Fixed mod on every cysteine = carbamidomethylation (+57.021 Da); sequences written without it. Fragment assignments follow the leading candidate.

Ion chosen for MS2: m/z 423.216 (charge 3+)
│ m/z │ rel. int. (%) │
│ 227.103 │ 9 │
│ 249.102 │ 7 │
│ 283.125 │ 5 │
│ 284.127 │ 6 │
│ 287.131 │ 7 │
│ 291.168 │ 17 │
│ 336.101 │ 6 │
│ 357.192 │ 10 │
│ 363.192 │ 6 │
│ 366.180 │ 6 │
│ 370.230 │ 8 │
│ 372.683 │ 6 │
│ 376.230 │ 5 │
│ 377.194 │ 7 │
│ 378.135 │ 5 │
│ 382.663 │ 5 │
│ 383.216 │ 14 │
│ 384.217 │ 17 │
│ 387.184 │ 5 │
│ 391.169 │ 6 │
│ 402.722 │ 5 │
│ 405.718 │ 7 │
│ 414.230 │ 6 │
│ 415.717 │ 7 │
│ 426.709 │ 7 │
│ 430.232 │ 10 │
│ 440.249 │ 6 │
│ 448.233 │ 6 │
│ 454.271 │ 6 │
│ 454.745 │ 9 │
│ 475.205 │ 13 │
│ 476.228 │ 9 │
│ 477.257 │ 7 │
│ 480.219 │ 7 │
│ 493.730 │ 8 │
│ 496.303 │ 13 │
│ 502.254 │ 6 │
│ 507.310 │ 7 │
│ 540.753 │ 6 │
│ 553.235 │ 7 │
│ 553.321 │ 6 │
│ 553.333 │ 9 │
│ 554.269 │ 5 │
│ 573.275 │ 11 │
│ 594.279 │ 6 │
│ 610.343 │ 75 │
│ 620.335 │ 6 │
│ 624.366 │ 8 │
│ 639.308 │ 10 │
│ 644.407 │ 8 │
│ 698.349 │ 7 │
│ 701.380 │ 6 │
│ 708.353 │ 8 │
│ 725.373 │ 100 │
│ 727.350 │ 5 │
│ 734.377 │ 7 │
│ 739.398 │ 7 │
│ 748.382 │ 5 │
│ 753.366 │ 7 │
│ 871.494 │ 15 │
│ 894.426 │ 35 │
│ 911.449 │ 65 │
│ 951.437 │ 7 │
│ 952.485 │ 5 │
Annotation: 357.19 = b(3); 363.19 = y(7)²⁺; 383.22 = y(3); 496.30 = y(4); 540.75 = y(9)-NH3²⁺; 553.32 = y(5); 610.34 = y(6); 725.37 = y(7); 894.43 = y(8)-NH3; 911.45 = y(8)
Assignment: AVWWDGGIHAR (confidence 99%)
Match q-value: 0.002
Residues the ladder does not order: A1-W3, H9-R11

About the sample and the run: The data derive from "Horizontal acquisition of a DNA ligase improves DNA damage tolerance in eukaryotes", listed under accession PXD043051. This sample is of Adineta vaga origin. Bdelloid rotifer Adineta vaga was exposed to X-ray radiation and its soluble proteome was compared with non-irradiated animals at several times after irradiation. The aim was to find proteins induced by ionizing radiation, such as a horizontally acquired DNA ligase. Experimental condition: material: whole animal soluble protein extract. The digestion used trypsin. The mass spectrometer used for acquisition was timsTOF Pro.